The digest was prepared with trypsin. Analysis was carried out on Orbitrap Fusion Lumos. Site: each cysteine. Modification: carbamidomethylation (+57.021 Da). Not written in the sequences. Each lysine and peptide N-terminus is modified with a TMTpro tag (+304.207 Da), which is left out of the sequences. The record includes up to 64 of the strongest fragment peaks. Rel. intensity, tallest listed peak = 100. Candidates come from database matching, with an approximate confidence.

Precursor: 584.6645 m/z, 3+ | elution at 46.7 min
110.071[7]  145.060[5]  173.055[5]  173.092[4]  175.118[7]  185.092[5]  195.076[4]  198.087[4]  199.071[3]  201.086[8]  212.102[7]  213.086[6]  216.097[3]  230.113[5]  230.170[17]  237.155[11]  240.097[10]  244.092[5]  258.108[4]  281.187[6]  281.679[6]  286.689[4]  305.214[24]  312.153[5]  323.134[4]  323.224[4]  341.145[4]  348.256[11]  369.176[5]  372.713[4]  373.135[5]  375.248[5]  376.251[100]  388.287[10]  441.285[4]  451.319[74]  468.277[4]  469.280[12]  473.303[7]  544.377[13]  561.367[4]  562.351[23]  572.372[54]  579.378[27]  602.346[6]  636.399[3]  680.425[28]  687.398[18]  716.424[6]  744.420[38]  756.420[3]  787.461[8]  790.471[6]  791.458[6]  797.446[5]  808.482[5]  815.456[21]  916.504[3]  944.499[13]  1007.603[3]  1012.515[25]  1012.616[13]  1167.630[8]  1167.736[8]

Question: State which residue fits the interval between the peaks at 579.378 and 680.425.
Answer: The match is threonine (T): gap 101.047, residue mass 101.048.

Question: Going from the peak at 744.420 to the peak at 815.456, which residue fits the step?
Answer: The residue matching the gap of 71.036 is alanine (A), residue mass 71.037.

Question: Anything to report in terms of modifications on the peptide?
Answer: Yes, this peptide has deamidation on N4.

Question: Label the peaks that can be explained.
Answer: y1 at 451.319, y2 at 579.378, y3 at 680.425, y4 at 808.482, b1 at 376.251, b2 at 473.303, b3 at 572.372, b4 at 687.398, b5 at 744.420, b6 at 815.456, b7 at 944.499, y2-H2O at 561.367, y2-NH3 at 562.351, y2-NH3++ at 281.679, y4-H2O at 790.471, y4-NH3 at 791.458, b6-H2O at 797.446, a1 at 348.256, a3 at 544.377, a5 at 716.424, a6 at 787.461, a7 at 916.504, internal N(deam)G-CO at 145.060, internal N(deam)G at 173.055, internal AE-CO at 173.092, internal AE at 201.086, internal QT-H2O at 212.102, internal QT at 230.113, internal EQ-H2O at 240.097, internal N(deam)GA at 244.092, internal EQ at 258.108, internal PVN(deam) at 312.153, internal PVN(deam)G at 369.176, internal N(deam)GAE at 373.135, whole tag at 305.214

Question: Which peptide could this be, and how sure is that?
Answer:
1) APVN(deam)GAEQTQK (prob. 0.99)